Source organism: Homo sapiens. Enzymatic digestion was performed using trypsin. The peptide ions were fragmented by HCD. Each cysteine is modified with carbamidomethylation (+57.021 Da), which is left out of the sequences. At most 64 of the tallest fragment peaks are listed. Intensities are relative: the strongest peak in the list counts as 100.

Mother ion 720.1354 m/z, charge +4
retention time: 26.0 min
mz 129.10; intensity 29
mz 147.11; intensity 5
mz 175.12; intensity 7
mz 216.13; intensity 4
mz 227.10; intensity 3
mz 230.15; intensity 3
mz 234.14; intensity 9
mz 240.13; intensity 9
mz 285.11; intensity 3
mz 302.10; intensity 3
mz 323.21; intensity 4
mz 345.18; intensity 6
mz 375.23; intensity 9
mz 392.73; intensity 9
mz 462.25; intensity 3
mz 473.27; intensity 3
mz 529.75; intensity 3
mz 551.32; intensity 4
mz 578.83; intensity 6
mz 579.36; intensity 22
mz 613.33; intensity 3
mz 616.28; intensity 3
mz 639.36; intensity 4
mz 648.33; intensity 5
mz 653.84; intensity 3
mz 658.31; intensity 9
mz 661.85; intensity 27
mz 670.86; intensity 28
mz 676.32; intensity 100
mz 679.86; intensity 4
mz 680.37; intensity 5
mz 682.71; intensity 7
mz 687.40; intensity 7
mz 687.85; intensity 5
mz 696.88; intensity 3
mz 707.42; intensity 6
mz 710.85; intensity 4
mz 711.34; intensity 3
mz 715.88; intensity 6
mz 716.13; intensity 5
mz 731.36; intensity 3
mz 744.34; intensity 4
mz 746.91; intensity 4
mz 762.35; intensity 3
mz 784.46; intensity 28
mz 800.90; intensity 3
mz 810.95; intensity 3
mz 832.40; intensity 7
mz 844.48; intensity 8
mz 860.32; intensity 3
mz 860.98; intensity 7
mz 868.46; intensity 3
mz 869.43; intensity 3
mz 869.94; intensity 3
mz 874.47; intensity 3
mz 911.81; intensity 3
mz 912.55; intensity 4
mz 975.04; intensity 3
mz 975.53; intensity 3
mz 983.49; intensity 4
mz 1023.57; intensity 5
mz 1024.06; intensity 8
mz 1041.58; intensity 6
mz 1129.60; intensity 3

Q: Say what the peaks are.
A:
147.11 y1 +K
234.14 y2 +S
462.25 y4 +VE
687.40 y6 +PK
784.46 y7 +P
392.73 y7^2+
912.55 y8 +K
1041.58 y9 +E
639.36 y11^2+ +HV
696.88 y12^2+ +N[Deamidated]
860.98 y15^2+ +TKV
975.04 y17^2+ +EV
1023.57 y18^2+ +P
682.71 y18^3+
345.18 b3 +KES
473.27 b4 +K
731.36 b6 +EE
832.40 b7 +T
529.75 b9^2+ +PE
800.90 b14^2+
869.43 b15^2+ +H
983.49 b17^2+ +VE
129.10 y1-H2O
216.13 y2-H2O
1129.60 y20-H2O^2+
240.13 b2-H2O
230.15 a2
715.88 precursor-NH3^4+
323.21 internal KPP
551.32 internal PPKVE
716.13 precursor-NH3^4+ iso1
869.94 b15^2+ iso1

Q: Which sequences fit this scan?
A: KESKEETPEVTKVN[Deamidated]HVEKPPKVESK
Estimated confidence: very strong
Next best: -

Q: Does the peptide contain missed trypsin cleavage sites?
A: Yes, 4; the enzyme did not cut after K1, K4, K12 and K21.